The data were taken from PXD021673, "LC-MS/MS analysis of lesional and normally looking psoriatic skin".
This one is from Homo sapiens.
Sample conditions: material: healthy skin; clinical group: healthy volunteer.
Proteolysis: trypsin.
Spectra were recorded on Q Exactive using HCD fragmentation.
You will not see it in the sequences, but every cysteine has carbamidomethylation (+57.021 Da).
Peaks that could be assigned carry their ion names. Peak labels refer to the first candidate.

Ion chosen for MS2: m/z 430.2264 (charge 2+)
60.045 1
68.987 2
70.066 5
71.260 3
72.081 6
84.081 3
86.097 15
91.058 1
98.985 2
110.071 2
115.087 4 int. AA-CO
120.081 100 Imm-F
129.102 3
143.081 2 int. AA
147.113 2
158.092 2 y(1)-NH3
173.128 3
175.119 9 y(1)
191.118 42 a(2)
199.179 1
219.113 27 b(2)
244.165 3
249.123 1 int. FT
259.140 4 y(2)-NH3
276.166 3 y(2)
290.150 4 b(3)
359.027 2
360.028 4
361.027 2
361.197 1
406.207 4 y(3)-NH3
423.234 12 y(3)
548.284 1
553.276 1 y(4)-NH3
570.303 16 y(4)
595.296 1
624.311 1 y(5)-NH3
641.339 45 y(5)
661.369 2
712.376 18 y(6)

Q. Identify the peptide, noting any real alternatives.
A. FAAFFTR (99%)